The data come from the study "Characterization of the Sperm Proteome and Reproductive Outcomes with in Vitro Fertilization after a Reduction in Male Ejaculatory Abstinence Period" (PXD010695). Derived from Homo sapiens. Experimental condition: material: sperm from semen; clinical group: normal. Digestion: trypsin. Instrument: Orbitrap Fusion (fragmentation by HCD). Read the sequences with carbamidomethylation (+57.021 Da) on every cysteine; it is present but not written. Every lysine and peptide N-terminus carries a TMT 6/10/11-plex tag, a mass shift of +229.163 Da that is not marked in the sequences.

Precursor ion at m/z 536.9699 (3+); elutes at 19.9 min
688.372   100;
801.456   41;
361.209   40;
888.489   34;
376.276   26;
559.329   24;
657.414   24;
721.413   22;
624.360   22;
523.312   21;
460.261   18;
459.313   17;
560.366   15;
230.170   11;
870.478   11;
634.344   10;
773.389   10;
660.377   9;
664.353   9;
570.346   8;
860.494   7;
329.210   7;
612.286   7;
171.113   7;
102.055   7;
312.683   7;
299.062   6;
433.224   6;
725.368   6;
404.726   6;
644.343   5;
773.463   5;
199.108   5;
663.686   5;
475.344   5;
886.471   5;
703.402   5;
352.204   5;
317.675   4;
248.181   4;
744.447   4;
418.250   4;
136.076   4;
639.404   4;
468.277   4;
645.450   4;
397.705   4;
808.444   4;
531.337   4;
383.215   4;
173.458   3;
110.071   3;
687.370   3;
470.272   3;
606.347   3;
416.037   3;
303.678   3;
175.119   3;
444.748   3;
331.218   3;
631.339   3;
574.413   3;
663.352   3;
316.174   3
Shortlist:
1. TEVELSPTM[Oxidation]K 99%
Modified residues: oxidation on M9 | Molecular formula: C64[13C]8H123N13[15N]2O23S | Precursor error: +2.0 ppm | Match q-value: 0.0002 | Order taken from the database: none
Peak identities:
688.372   100 [b4];
801.456   41 [b5];
361.209   40 [y4++];
888.489   34 [b6];
376.276   26 [y1];
559.329   24 [b3];
657.414   24 [y4-CH4SO];
721.413   22 [y4];
624.360   22 [y3];
523.312   21 [y2];
460.261   18 [b2];
459.313   17 [y2-CH4SO];
560.366   15 [unknown];
230.170   11 [intact tag];
870.478   11 [b6-H2O];
634.344   10 [unknown];
773.389   10 [unknown];
660.377   9 [a4];
664.353   9 [unknown];
570.346   8 [unknown];
860.494   7 [a6];
329.210   7 [y4-CH4SO++];
612.286   7 [unknown];
171.113   7 [internal-PT-CO];
102.055   7 [Imm-E];
312.683   7 [y3++];
299.062   6 [unknown];
433.224   6 [unknown];
725.368   6 [unknown];
404.726   6 [y5++];
644.343   5 [unknown];
773.463   5 [a5];
199.108   5 [internal-PT];
663.686   5 [unknown];
475.344   5 [unknown];
886.471   5 [unknown];
703.402   5 [y4-H2O];
352.204   5 [y4-H2O++];
317.675   4 [unknown];
248.181   4 [unknown];
744.447   4 [y5-CH4SO];
418.250   4 [unknown];
136.076   4 [unknown];
639.404   4 [unknown];
468.277   4 [unknown];
645.450   4 [unknown];
397.705   4 [unknown];
808.444   4 [y5];
531.337   4 [a3];
383.215   4 [unknown];
173.458   3 [unknown];
110.071   3 [unknown];
687.370   3 [unknown];
470.272   3 [unknown];
606.347   3 [y3-H2O];
416.037   3 [unknown];
303.678   3 [y3-H2O++];
175.119   3 [unknown];
444.748   3 [unknown];
331.218   3 [b1];
631.339   3 [unknown];
574.413   3 [unknown];
663.352   3 [unknown];
316.174   3 [unknown]
Looks chimeric with: TSPEELLNDHAR/3 at m/z 537.61, with 175.12 is y1, 383.22 is y3, 418.25 is b2, 612.29 is y5, 644.34 is b4, 725.37 is y6, 773.39 is b5, 886.47 is b6